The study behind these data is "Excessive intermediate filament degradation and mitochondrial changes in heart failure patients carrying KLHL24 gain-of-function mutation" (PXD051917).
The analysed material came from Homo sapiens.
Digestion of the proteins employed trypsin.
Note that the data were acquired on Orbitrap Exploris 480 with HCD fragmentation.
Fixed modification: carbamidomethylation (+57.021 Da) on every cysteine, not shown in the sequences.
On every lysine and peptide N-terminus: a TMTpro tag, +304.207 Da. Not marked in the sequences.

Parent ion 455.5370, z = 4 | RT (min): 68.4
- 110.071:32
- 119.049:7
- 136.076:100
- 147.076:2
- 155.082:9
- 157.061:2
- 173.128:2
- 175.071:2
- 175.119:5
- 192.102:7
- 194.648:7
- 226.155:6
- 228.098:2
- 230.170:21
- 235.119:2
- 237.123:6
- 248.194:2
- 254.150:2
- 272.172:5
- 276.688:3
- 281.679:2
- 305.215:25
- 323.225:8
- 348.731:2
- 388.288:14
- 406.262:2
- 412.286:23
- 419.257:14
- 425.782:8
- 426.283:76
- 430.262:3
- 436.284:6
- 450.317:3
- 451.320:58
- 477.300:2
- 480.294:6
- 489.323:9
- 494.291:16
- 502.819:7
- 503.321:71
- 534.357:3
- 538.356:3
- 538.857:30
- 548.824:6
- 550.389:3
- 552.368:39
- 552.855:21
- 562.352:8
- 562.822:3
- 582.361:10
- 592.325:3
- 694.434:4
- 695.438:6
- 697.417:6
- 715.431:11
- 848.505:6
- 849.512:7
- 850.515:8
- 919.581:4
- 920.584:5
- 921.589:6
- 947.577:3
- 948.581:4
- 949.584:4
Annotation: 451.320 -> y1, 552.368 -> y2, 276.688 -> y2++, 715.431 -> y3, 419.257 -> b1, 426.283 -> b2++, 503.321 -> b4++, 552.855 -> b5++, 534.357 -> y2-H2O, 697.417 -> y3-H2O, 155.082 -> int(PG), 254.150 -> int(PGV), 136.076 -> Imm-Y, 305.215 -> intact tag
Peptide candidates:
- NKPGVYTK	0.99
PTMs: only the fixed ones
Elemental formula: C65[13C]21H142N14[15N]6O21
Calculated monoisotopic mass: 1818.1185 Da
Cleavages seen: 6 of 7